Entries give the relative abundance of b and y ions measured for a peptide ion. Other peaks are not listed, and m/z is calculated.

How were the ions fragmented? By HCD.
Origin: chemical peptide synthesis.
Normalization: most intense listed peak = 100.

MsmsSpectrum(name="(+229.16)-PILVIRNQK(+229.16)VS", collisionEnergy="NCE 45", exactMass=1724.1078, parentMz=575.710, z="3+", mz=[327.223, 440.307, 461.326, 480.793, 518.347, 553.391, 562.376, 643.411, 652.460, 690.435, 699.953, 765.544, 804.478, 1073.663, 1172.731, 1285.815], intensity=[3, 70, 10, 3, 4, 100, 19, 13, 69, 10, 5, 16, 21, 4, 4, 4], annotation=["b1+", "b2+", "b6++", "y6++", "b7++", "b3+", "y3+", "y9++", "b4+", "y4+", "y10++", "b5+", "y5+", "y7+", "y8+", "y9+"])

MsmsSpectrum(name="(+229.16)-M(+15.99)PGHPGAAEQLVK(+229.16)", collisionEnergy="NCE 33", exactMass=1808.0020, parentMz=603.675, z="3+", mz=[238.176, 334.673, 376.276, 377.206, 383.199, 411.710, 447.229, 475.344, 482.747, 531.280, 547.269, 571.343, 588.428, 611.298, 639.872, 667.840, 668.339, 716.487, 716.909, 717.374, 845.529, 916.567, 964.487, 987.604, 1044.625, 1093.530, 1141.678], intensity=[1, 18, 62, 14, 3, 27, 36, 83, 31, 6, 40, 100, 55, 48, 1, 20, 72, 33, 6, 4, 21, 15, 1, 5, 5, 1, 5], annotation=["y2++", "b4++", "y1+", "b1+", "b5++", "b6++", "b7++", "y2+", "b8++", "b3+", "b9++", "y9++", "y3+", "b10++", "y10++", "b11++", "b4+", "y4+", "y12++", "b12++", "y5+", "y6+", "b8+", "y7+", "y8+", "b9+", "y9+"])

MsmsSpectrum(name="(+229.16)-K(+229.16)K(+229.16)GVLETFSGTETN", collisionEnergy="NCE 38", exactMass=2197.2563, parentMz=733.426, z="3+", mz=[133.061, 234.108, 294.218, 472.847, 501.357, 550.892, 587.428, 607.434, 671.955, 722.479, 796.013, 839.529, 868.040, 918.564, 983.085], intensity=[90, 62, 2, 8, 9, 31, 9, 34, 100, 93, 44, 37, 47, 22, 14], annotation=["y1+", "y2+", "b1++", "b2++", "b3++", "b4++", "b1+", "b5++", "b6++", "b7++", "b8++", "b9++", "b10++", "b11++", "b12++"])

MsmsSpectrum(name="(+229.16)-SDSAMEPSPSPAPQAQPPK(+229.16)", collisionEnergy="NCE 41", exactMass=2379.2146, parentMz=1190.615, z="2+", mz=[317.202, 376.276, 432.229, 473.328, 519.261, 570.381, 590.298, 721.339, 769.477, 850.381, 947.434, 994.588, 1034.466, 1218.551, 1386.641], intensity=[13, 100, 65, 72, 54, 72, 85, 53, 2, 66, 10, 3, 13, 4, 1], annotation=["b1+", "y1+", "b2+", "y2+", "b3+", "y3+", "b4+", "b5+", "y5+", "b6+", "b7+", "y7+", "b8+", "b10+", "b12+"])

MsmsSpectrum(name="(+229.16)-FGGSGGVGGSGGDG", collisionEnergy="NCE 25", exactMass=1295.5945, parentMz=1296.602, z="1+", mz=[377.239, 434.260, 449.163, 491.282, 506.184, 578.314, 605.253, 635.335, 662.274, 692.357, 719.295, 791.425, 806.328, 848.446, 863.349, 905.468, 920.370, 992.500, 1049.521, 1106.543, 1221.570], intensity=[16, 9, 2, 9, 7, 20, 2, 15, 2, 17, 4, 59, 2, 24, 3, 18, 19, 22, 12, 11, 100], annotation=["b1+", "b2+", "y6+", "b3+", "y7+", "b4+", "y8+", "b5+", "y9+", "b6+", "y10+", "b7+", "y11+", "b8+", "y12+", "b9+", "y13+", "b10+", "b11+", "b12+", "b13+"])

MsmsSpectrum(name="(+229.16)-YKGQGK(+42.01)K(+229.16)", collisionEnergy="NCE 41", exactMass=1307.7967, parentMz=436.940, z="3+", mz=[261.168, 273.694, 376.276, 521.328, 546.381, 578.350, 603.403, 706.409, 763.430, 788.483], intensity=[2, 7, 100, 21, 20, 6, 32, 1, 2, 1], annotation=["b2++", "y2++", "y1+", "b2+", "y2+", "b3+", "y3+", "b4+", "b5+", "y5+"])

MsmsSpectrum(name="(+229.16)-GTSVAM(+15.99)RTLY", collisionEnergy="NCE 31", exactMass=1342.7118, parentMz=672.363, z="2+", mz=[182.081, 287.192, 295.165, 388.239, 474.760, 475.271, 525.284, 552.314, 574.340, 581.826, 645.377, 770.387, 792.412, 956.487, 1057.535], intensity=[19, 20, 16, 13, 33, 26, 32, 20, 62, 62, 100, 12, 23, 14, 12], annotation=["y1+", "b1+", "y2+", "b2+", "b7++", "b3+", "b8++", "y4+", "b4+", "b9++", "b5+", "y6+", "b6+", "y8+", "y9+"])

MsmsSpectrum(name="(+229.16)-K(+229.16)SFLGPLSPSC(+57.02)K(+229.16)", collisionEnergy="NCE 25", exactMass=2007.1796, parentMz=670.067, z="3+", mz=[337.734, 360.699, 376.276, 404.215, 411.268, 467.810, 496.321, 509.284, 536.306, 537.794, 544.847, 594.336, 601.389, 623.338, 644.905, 720.391, 736.948, 807.423, 816.963, 821.529, 920.507, 934.613, 991.634, 1017.560, 1074.582, 1187.666, 1201.771, 1288.803], intensity=[2, 21, 4, 10, 11, 22, 21, 14, 5, 7, 5, 2, 48, 6, 100, 71, 6, 27, 2, 3, 6, 7, 10, 8, 12, 4, 6, 9], annotation=["b2++", "y4++", "y1+", "y5++", "b3++", "b4++", "b5++", "y7++", "y2+", "y8++", "b6++", "y9++", "b7++", "y3+", "b8++", "y4+", "b10++", "y5+", "b11++", "b3+", "y6+", "b4+", "b5+", "y7+", "y8+", "y9+", "b7+", "b8+"])

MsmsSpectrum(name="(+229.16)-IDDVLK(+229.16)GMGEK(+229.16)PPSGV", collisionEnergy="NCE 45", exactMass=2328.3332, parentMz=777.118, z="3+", mz=[118.086, 175.108, 262.140, 343.254, 359.193, 456.245, 458.281, 571.863, 573.308, 600.374, 665.894, 672.377, 694.405, 758.926, 785.461, 813.503, 999.567, 1142.719, 1187.629, 1199.740, 1387.802, 1516.844], intensity=[1, 2, 8, 15, 36, 73, 32, 4, 100, 5, 3, 26, 4, 6, 18, 4, 2, 4, 2, 2, 2, 2], annotation=["y1+", "y2+", "y3+", "b1+", "y4+", "y5+", "b2+", "b6++", "b3+", "b7++", "b8++", "b4+", "b9++", "b10++", "b5+", "y6+", "y8+", "b6+", "y10+", "b7+", "b9+", "b10+"])

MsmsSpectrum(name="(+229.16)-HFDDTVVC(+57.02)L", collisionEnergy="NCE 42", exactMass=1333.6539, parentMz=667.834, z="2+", mz=[132.102, 292.133, 367.229, 372.679, 391.201, 423.203, 514.298, 629.324, 744.351, 845.399, 944.468, 1043.536], intensity=[10, 57, 62, 57, 4, 21, 19, 38, 100, 65, 24, 4], annotation=["y1+", "y2+", "b1+", "b4++", "y3+", "b5++", "b2+", "b3+", "b4+", "b5+", "b6+", "b7+"])

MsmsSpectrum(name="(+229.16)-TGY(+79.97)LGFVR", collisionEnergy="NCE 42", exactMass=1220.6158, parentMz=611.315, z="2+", mz=[175.119, 274.187, 331.218, 388.239, 421.256, 478.277, 591.361, 631.269, 744.353, 801.375, 834.391, 891.412, 948.443], intensity=[100, 20, 15, 13, 12, 13, 7, 34, 14, 48, 2, 13, 19], annotation=["y1+", "y2+", "b1+", "b2+", "y3+", "y4+", "y5+", "b3+", "b4+", "b5+", "y6+", "y7+", "b6+"])

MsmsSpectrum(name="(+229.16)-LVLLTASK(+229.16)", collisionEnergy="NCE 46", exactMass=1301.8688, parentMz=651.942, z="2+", mz=[343.254, 376.276, 442.323, 463.308, 534.345, 555.407, 635.393, 668.491, 748.477, 769.539, 840.576, 861.561, 960.629], intensity=[100, 17, 81, 22, 17, 51, 22, 16, 13, 8, 2, 8, 4], annotation=["b1+", "y1+", "b2+", "y2+", "y3+", "b3+", "y4+", "b4+", "y5+", "b5+", "b6+", "y6+", "y7+"])

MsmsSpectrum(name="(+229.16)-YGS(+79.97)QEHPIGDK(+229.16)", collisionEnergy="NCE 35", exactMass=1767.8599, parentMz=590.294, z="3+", mz=[331.208, 376.276, 379.734, 393.234, 448.264, 450.255, 491.303, 506.210, 548.324, 661.408, 758.461, 874.355, 1011.413, 1024.562], intensity=[2, 44, 38, 6, 7, 3, 8, 5, 100, 32, 65, 8, 3, 6], annotation=["y4++", "y1+", "y5++", "b1+", "y6++", "b2+", "y2+", "b6++", "y3+", "y4+", "y5+", "b5+", "b6+", "y7+"])